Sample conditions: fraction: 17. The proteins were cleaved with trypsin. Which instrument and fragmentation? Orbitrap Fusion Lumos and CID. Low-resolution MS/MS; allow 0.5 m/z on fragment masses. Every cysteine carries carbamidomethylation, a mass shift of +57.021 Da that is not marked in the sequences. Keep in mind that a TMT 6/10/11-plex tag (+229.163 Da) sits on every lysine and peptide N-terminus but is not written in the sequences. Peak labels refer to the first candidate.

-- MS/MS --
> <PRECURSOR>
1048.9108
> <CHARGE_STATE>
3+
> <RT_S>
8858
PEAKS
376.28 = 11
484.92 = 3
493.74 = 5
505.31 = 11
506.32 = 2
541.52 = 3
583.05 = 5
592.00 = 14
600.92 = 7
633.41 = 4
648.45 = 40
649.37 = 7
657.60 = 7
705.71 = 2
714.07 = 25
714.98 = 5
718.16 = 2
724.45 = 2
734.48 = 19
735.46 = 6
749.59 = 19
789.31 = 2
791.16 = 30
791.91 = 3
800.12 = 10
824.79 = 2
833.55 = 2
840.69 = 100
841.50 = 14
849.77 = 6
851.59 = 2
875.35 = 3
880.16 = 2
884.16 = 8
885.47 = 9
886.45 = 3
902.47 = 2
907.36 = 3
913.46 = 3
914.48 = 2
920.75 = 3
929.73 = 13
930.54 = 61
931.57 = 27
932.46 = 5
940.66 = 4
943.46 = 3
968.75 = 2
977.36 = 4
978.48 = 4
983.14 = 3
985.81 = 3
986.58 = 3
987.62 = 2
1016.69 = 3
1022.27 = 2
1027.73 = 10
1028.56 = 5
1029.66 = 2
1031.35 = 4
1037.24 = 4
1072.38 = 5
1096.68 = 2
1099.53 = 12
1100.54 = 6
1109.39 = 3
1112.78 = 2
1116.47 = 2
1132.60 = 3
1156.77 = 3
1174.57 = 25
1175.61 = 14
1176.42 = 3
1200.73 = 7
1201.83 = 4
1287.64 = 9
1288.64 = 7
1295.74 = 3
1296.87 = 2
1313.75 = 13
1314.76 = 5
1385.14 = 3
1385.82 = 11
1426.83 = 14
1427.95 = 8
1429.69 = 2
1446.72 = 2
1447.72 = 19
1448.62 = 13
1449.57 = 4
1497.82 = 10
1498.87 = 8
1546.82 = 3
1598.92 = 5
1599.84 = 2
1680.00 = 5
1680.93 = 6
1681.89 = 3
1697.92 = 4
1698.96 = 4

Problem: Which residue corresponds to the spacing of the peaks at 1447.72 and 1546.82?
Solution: Observed difference: 99.10. Matching residue: valine (V). Residue mass: 99.07.

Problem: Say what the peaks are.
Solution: y1+ +K = 376.28 | y2+ +E = 505.31 | y3+ +Q = 633.41 | y4+ +T = 734.48 | y5+ +V = 833.55 | y6+ +P = 930.54 | y8+ +ED = 1174.57 | y9+ +L = 1287.64 | y10+ +C = 1447.72 | y11+ +V = 1546.82 | b7+ = 885.47 | b8+ +T = 986.58 | b9+ +L = 1099.53 | b10+ +T = 1200.73 | b11+ +L = 1313.75 | b12+ +L = 1426.83 | b12++ = 714.07 | b13+ +A = 1497.82 | b13++ = 749.59 | b14+ +T = 1598.92 | b14++ = 800.12 | b15+ +V = 1697.92 | b16++ +C = 929.73 | y10-H2O+ = 1429.69 | b11-H2O+ = 1295.74 | b14-H2O++ = 791.16 | b15-H2O+ = 1680.00 | b15-NH3+ = 1680.93 | b15-H2O++ = 840.69 | y2+ 13C = 506.32 | y4+ 13C = 735.46 | b7+ 13C = 886.45 | y6+ 13C = 931.57 | b8+ 13C = 987.62 | b9+ 13C = 1100.54 | y8+ 13C = 1175.61 | b10+ 13C = 1201.83 | y9+ 13C = 1288.64 | b11-H2O+ 13C = 1296.87 | b11+ 13C = 1314.76 | b12+ 13C = 1427.95 | y10+ 13C = 1448.62 | b13+ 13C = 1498.87 | b14+ 13C = 1599.84 | b15-NH3+ 13C = 1681.89 | b15+ 13C = 1698.96

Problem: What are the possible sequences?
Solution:
#1 TLGANAQTLTLLATVCLEDPVTQEK (prob. 99%)